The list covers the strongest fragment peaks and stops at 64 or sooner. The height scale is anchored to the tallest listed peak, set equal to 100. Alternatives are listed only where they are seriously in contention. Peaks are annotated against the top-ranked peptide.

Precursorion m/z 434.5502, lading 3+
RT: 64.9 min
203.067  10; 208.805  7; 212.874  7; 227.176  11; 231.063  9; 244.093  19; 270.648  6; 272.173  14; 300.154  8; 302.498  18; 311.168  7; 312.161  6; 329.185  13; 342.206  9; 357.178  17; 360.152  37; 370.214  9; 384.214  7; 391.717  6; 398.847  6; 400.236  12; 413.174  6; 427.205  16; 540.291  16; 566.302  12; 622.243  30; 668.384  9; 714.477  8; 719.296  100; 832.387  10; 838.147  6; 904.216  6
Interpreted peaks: 272.173 = y2 +PR; 400.236 = y3 +Q; 622.243 = y4 +C[+119.0041]; 719.296 = y5 +P; 360.152 = y5++; 832.387 = y6 +I; 244.093 = b3 +GGE; 357.178 = b4 +I; 329.185 = a4; 227.176 = IL internal; 300.154 = GEI internal
Likeliest peptide: GGEILIPC[+119.0041]QPR
Confidence: fairly confident
Mass error: +1.5 ppm; Backbone bonds with an ion: 7 of 10; From protein: Contactin-2 (CNTN2, Q02246); Species: Homo sapiens; Order taken from the database: G1-E3, P10-R11

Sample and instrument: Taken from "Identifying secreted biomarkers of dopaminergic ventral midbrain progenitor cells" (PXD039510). Derived from Homo sapiens. Conditions of this sample: method: label-free LC-MS/MS, Q Exactive HF-X. The digest was prepared with trypsin. Fragmentation mode: HCD.